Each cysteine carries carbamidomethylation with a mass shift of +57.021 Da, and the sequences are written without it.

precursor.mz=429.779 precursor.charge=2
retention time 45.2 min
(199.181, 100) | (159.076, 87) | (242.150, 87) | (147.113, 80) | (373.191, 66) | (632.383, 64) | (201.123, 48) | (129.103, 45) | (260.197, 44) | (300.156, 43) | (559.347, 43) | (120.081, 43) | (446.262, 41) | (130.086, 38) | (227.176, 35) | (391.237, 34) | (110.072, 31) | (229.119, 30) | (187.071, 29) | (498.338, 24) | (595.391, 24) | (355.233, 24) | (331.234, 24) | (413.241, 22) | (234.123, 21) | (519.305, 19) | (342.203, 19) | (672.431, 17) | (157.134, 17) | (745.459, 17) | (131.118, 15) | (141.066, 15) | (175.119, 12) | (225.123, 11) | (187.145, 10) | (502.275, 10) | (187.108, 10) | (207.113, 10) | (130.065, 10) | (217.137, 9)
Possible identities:
1) IILQMLK [50%]
2) IILQMIK [50%]
Mass alone cannot separate the I and L versions.
Observed mass: 857.543 Da
Peak identities (top candidate): 129.10 (y1-H2O), 130.09 (y1-NH3), 147.11 (y1), 199.18 (a2), 227.18 (b2), 260.20 (y2), 355.23 (int. ILQ), 373.19 (int. LQM), 391.24 (y3), 502.28 (y4-NH3), 632.38 (y5), 745.46 (y6)
Another precursor seems to contribute: DALIDAIK/2 at m/z 429.75, with 187.07 (b2), 300.16 (b3), 331.23 (y3), 413.24 (b4), 446.26 (y4), 559.35 (y5), 672.43 (y6)

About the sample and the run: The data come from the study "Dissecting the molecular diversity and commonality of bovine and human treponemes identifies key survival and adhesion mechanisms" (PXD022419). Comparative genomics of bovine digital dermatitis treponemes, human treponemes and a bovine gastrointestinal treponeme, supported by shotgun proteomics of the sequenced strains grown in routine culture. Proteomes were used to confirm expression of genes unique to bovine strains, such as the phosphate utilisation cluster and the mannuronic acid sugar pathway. Sample conditions: organism: Treponema pedis; material: cell pellet. The protease used was trypsin. Data acquired on Q Exactive.